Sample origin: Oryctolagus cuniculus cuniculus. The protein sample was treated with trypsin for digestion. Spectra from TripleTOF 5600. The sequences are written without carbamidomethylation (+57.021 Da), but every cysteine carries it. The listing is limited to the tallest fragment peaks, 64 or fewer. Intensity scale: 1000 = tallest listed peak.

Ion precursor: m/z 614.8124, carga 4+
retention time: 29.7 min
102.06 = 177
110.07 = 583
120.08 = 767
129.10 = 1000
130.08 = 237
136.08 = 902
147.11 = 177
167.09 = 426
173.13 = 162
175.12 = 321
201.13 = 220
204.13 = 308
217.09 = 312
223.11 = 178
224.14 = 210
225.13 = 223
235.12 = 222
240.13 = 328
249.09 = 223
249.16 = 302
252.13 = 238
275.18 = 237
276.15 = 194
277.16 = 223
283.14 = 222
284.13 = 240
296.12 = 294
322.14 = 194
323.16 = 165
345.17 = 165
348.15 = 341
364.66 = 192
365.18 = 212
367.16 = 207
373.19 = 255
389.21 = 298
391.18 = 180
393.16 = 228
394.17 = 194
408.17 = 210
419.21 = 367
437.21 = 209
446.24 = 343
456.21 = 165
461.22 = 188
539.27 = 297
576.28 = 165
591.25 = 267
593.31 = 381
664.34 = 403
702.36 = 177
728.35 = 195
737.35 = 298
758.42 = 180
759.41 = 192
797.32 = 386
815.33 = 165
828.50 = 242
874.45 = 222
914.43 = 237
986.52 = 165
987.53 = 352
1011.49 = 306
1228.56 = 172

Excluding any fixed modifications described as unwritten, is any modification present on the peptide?
Yes, the peptide has oxidation on M1.

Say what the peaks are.
y_1	147.11
y_2	204.13
y_4	389.21
y_5	446.24
y_6	593.31
y_7	664.34
y_9	914.43
y_10	1011.49
b_5	591.25
b_5²⁺	296.12
b_6²⁺	364.66
b_7	815.33
b_7²⁺	408.17
y_1-H2O	129.10
y_1-NH3	130.08
y_6-NH3	576.28
b_7-H2O	797.32
a_2	249.09
int PSY	348.15
Imm-E	102.06
Imm-H	110.07
Imm-F	120.08
Imm-Y	136.08

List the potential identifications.
M[Oxidation]EKGEHSILYLKPSYAFGNAGK
Certainty: very high, 99%
Other candidates: none close

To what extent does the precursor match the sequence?
We calculate m/z 614.8124, so the error is 0.0 ppm.

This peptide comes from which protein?
Peptidyl-prolyl cis-trans isomerase FKBP4 (FKBP4, P27124), residues 211 to 232.